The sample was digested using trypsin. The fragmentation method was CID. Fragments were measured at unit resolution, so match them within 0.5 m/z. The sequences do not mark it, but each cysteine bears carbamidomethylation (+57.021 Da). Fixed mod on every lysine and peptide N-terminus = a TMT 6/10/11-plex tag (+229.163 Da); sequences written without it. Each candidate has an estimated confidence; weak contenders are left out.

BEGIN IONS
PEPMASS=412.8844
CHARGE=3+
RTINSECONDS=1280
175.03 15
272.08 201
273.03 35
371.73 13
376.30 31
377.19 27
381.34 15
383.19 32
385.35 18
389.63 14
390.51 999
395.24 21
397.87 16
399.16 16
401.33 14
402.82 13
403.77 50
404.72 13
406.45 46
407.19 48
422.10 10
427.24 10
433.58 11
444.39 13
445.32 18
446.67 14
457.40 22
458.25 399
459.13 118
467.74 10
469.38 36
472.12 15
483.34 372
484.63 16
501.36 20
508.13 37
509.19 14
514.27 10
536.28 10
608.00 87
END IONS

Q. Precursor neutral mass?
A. 1235.631 Da, where the mass equals 3 times (m/z − 1.00728).

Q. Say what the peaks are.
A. 272.08 -> y2 | 390.51 -> b5++ | 458.25 -> y3 | 459.13 -> y3 13C | 483.34 -> b6++

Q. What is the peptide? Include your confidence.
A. APM(ox)FSWPR
Match confidence: 95%

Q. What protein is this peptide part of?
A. Carbamoyl-phosphate synthase [ammonia], mitochondrial (CPS1, P31327, Homo sapiens), residues 1310 to 1317 (shared; other genes: 1).

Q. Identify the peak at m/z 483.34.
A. m/z 483.34 is identified as b6++, representing the first 6 residues (APMFSW), charge 2+.

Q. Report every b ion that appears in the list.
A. b5 and b6.

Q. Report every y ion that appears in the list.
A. y2 and y3.